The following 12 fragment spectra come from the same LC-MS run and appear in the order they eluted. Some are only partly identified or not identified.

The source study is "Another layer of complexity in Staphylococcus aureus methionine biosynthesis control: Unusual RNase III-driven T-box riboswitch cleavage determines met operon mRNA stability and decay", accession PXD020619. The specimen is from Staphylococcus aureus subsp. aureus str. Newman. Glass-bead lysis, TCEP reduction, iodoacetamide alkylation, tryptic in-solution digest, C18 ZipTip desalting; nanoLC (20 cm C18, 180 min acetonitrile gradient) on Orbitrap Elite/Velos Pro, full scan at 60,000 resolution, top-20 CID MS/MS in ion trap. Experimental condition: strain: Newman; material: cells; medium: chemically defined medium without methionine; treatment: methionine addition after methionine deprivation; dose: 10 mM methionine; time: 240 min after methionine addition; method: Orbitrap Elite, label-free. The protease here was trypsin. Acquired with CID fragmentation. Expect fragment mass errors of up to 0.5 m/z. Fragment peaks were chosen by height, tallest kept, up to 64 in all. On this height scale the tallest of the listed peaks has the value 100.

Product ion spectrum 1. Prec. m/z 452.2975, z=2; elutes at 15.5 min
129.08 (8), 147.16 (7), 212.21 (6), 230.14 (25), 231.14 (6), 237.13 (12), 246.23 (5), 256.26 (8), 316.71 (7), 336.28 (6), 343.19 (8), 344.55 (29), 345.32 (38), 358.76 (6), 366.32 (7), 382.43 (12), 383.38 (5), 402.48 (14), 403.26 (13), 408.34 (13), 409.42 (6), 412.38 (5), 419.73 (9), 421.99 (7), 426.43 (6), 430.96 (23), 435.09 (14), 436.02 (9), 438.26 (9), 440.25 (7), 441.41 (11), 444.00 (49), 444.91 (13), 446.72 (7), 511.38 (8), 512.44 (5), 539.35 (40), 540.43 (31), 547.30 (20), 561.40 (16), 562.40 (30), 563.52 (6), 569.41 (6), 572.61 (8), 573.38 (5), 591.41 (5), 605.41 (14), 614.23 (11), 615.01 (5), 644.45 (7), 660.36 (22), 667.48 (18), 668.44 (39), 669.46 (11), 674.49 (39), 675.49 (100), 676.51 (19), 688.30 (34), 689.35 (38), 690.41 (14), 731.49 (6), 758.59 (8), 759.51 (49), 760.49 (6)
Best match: not identified

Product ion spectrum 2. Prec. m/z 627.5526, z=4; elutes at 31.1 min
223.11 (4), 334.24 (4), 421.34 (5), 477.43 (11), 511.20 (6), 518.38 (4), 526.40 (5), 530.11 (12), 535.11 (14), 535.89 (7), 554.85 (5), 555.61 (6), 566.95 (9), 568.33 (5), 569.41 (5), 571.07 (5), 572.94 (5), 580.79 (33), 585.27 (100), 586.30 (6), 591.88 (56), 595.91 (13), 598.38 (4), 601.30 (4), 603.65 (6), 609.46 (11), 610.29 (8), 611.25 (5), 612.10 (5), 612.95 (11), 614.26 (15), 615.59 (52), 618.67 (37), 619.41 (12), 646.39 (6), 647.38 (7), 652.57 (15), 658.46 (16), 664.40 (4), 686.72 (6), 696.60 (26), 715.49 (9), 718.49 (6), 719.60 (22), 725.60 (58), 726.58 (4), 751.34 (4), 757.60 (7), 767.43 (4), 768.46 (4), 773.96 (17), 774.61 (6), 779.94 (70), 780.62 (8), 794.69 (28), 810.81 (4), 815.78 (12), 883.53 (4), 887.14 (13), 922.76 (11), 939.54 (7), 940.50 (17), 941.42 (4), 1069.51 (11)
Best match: GLYSNEAGQGTGPHAAAAAEVSHPSK (near certain)
Modifications: none; Molecular formula: C106H163N33O38; Bonds covered: 8 of 25; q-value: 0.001; Species: Staphylococcus aureus
Fragment assignments:
- b3, 334.24
- b4, 421.34
- y15+++, 477.43
- y17+++, 530.11
- b5, 535.11
- y19+++, 591.88
- y20+++, 615.59
- y21+++, 658.46
- b6, 664.40
- y22+++, 696.60
- y15++, 715.49
- y23+++, 725.60
- y24+++, 779.94
- y17++, 794.69
- y19++, 887.14
- y20++, 922.76

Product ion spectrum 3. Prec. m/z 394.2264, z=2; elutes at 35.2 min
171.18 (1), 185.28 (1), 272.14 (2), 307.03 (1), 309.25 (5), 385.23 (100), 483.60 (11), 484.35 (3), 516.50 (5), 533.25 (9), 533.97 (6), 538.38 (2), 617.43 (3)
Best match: VATPFPR (toss-up)
Fragment assignments:
- b2, 171.18
- y5++, 309.25
- p-H2O++, 385.23
- y5, 617.43

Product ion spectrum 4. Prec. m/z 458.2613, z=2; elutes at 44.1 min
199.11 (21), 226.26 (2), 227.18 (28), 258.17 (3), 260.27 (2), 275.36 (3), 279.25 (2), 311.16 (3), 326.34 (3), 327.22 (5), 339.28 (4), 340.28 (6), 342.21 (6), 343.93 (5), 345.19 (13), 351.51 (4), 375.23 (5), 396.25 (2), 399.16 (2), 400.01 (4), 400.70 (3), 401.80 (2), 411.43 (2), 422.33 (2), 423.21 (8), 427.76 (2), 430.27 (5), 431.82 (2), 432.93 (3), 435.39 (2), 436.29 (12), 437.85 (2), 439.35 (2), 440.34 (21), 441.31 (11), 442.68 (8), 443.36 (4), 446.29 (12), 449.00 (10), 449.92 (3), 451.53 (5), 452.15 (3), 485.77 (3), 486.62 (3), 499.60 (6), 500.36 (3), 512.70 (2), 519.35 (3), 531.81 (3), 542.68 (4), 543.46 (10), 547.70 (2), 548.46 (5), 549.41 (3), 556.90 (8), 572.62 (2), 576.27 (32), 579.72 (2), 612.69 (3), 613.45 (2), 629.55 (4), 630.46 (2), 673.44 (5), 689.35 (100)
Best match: LLIGEDGAK (likely)
Fragment assignments:
- a2, 199.11
- b2, 227.18
- b3, 340.28
- y7++, 345.19
- y6, 576.27
- y7, 689.35

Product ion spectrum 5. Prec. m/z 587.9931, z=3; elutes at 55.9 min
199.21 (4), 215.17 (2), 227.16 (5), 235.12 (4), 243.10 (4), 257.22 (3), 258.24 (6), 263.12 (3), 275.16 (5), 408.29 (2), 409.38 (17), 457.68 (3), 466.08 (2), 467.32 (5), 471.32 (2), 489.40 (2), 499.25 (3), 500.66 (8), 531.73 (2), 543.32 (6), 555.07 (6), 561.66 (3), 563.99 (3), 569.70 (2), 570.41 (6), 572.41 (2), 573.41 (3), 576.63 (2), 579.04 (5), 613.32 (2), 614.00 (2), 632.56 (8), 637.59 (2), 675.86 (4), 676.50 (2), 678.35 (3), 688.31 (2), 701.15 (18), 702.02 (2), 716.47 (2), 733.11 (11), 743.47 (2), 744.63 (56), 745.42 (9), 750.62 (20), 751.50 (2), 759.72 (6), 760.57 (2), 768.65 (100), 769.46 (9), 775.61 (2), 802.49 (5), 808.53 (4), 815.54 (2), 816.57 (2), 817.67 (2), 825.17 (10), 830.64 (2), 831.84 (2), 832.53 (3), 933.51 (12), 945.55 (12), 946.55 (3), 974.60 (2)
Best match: ILANGSYIIVHDYRK (very likely)
Modifications: none; Molecular formula: C81H128N22O22; Bonds covered: 7 of 14; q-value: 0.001; Species: Staphylococcus aureus
Fragment assignments:
- a2, 199.21
- b2, 227.16
- y6++, 409.38
- y11++, 675.86
- y12++, 733.11
- y13++, 768.65
- b14++, 808.53
- y14++, 825.17
- b8, 832.53
- b9, 945.55
- b9 13C, 946.55

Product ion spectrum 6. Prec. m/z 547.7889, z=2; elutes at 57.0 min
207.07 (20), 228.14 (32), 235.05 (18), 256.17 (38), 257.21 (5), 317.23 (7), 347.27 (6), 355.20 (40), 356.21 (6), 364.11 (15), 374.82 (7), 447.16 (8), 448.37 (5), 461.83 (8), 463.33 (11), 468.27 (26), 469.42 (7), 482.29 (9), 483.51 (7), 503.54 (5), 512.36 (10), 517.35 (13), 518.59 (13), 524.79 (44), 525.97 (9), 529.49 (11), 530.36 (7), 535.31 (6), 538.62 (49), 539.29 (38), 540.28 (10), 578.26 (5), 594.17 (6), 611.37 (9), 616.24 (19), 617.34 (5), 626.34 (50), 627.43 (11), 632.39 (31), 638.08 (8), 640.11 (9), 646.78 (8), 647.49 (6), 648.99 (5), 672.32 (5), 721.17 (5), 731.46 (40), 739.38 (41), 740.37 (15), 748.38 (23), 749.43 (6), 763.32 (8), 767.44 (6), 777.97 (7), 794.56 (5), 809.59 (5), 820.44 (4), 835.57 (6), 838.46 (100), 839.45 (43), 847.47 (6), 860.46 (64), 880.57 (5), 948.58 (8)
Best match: AYEVDGLVTK (very likely); else SFEVDGLVTK (long shot)
The fragments do not clearly separate these candidates.
Modifications: none; Molecular formula: C49H79N11O17; Bonds covered: 8 of 9; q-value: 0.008; Species: Staphylococcus aureus
Fragment assignments, taking the likeliest candidate:
- a2, 207.07
- b2, 235.05
- y3, 347.27
- b3, 364.11
- b4, 463.33
- y9++, 512.36
- y5, 517.35
- p-H2O++, 538.62
- b5, 578.26
- y6, 632.39
- y7, 731.46
- b7, 748.38
- b7 13C, 749.43
- b8, 847.47
- y8, 860.46
- b9, 948.58

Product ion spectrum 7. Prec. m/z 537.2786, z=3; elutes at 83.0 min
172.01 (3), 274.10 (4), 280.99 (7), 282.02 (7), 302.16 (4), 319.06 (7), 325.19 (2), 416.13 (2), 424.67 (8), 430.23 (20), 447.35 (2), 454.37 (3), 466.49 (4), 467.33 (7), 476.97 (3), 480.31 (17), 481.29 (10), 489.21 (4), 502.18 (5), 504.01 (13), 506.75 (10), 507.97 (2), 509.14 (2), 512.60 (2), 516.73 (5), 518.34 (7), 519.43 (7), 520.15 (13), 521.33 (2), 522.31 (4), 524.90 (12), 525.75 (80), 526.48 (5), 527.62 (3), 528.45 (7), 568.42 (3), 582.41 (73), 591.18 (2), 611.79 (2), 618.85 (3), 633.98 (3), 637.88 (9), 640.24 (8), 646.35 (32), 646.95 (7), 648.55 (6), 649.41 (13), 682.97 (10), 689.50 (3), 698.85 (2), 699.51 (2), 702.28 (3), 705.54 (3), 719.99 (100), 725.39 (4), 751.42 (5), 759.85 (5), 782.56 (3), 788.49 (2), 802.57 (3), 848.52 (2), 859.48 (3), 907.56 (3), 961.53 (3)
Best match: GNFQDAEAFELLKK (very likely)
Modifications: none; Molecular formula: C73H112N18O23; Bonds covered: 5 of 13
Fragment assignments:
- b2, 172.01
- b3, 319.06
- b4-NH3, 430.23
- y8-H2O++ or y12+++, 480.31
- y9++, 524.90
- y10++, 582.41
- y11++, 646.35
- y12++, 719.99
- y7, 848.52

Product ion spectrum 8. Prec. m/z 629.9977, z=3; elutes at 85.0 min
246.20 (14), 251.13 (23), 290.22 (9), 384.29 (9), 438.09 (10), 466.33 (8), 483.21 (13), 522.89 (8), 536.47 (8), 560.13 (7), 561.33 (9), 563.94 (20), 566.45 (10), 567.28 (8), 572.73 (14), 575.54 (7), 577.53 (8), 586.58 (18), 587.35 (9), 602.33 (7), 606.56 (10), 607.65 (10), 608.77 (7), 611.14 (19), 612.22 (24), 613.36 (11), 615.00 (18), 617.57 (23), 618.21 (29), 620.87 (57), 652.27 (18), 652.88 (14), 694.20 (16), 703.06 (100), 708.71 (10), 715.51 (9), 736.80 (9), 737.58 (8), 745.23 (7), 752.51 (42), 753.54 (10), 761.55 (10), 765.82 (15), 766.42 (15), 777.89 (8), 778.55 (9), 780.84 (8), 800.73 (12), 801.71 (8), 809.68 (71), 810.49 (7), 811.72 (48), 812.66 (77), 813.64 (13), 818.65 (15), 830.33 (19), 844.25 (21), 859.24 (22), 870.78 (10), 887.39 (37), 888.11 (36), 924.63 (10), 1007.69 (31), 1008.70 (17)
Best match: none found

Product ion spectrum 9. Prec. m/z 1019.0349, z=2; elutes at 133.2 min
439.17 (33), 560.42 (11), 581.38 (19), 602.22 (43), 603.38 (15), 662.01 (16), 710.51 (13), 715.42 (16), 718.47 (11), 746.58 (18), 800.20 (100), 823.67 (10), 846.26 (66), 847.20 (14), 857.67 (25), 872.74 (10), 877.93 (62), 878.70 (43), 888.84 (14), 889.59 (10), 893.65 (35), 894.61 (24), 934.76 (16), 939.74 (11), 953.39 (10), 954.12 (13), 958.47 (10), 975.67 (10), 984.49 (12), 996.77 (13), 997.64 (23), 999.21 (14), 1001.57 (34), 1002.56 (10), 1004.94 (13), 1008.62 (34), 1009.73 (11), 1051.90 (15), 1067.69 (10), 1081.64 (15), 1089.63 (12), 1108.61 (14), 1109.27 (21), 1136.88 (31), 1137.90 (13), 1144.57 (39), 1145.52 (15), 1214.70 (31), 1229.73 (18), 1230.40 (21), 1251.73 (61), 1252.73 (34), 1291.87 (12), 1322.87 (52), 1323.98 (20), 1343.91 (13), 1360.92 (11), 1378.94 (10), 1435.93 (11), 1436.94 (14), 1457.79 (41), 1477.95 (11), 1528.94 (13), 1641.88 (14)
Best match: no confident match

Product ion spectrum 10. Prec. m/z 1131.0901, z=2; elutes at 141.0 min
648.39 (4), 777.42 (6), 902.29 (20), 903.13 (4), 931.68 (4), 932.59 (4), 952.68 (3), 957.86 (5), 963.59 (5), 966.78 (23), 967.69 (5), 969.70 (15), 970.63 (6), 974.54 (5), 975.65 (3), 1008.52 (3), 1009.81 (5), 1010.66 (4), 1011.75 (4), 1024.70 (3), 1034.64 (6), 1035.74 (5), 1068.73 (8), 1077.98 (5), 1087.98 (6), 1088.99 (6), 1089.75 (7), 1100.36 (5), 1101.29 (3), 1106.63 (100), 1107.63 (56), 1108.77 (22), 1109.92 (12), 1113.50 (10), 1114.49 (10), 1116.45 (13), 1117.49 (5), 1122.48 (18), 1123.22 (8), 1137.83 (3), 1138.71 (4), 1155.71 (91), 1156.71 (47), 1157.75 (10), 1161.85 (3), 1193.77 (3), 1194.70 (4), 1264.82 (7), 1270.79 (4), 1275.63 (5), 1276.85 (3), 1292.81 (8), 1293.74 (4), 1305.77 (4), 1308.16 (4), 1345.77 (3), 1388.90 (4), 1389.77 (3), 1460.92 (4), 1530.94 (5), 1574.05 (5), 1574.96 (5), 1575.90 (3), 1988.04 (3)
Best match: no confident match

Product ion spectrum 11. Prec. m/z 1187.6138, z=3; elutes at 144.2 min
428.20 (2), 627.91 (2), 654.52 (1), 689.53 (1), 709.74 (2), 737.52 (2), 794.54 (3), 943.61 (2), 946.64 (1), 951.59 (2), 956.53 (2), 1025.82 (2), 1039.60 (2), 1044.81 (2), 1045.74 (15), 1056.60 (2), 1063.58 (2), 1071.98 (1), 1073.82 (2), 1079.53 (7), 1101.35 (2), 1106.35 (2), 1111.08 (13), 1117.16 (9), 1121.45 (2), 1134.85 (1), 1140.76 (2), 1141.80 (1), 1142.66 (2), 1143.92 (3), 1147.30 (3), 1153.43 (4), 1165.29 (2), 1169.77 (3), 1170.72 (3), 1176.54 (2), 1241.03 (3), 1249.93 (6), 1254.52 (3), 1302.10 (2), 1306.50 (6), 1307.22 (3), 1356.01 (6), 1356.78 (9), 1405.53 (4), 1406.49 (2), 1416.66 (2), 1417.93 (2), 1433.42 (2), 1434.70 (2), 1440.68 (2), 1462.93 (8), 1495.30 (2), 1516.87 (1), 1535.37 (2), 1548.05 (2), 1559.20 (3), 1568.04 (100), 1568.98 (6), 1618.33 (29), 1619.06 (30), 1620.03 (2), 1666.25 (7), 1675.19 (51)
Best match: NVLTPINVVLESDEYSSLGIYNPSYLHAPIDK (very likely)
Modifications: none; Molecular formula: C162H250N38O52; Bonds covered: 6 of 31; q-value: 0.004; Species: Staphylococcus aureus
Fragment assignments:
- y14++, 794.54
- b10-H2O, 1045.74
- y22++, 1249.93
- y11, 1254.52
- y23++, 1306.50
- y24++, 1356.01
- y25++, 1405.53

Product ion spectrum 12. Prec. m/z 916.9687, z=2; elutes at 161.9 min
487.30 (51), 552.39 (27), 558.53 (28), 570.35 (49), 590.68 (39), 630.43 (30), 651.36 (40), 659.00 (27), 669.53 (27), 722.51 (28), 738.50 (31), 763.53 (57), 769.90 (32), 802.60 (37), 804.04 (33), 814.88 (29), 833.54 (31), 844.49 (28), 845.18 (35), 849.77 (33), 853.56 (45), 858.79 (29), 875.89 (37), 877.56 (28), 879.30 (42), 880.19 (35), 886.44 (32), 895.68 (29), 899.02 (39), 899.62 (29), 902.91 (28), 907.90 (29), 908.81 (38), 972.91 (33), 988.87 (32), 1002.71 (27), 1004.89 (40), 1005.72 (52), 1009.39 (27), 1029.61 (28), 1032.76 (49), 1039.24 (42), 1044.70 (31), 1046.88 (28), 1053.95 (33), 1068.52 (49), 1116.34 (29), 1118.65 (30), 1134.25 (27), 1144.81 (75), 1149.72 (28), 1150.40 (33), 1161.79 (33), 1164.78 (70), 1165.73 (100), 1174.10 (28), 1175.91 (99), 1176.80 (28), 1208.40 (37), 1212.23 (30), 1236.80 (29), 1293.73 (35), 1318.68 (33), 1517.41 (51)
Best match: no reliable match